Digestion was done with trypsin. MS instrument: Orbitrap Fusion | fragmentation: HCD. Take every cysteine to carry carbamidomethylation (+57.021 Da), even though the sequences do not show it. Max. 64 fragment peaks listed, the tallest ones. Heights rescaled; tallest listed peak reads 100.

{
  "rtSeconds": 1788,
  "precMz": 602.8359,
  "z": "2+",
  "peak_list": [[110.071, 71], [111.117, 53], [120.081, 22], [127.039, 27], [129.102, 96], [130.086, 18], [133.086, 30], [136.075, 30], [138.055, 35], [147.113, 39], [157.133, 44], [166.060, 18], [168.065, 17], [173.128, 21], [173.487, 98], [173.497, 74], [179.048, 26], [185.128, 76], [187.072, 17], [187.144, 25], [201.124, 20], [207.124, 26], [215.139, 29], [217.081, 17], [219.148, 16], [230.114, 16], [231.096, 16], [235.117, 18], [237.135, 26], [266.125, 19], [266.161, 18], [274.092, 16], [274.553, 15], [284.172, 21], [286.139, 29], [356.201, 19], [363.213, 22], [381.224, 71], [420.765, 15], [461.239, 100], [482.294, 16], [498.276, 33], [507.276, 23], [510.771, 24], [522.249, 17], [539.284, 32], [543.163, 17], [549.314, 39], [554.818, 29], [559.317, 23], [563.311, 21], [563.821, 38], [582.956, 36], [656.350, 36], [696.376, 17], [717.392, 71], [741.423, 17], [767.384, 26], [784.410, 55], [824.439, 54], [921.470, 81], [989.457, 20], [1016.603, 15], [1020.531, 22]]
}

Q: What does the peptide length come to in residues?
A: Number of residues: 10.

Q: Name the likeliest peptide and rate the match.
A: ALVHQFQPHK
Assignment confidence: 99%

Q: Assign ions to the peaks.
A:
ion	m/z
y1+	147.11
y2+	284.17
y3+	381.22
y5+	656.35
y6+	784.41
y7+	921.47
y7++	461.24
y8+	1020.53
y8++	510.77
b2+	185.13
b5+	549.31
b6+	696.38
b7+	824.44
y1-H2O+	129.10
y1-NH3+	130.09
y2-H2O+	266.16
y3-H2O+	363.21
y6-NH3+	767.38
a2+	157.13
H immonium	110.07
F immonium	120.08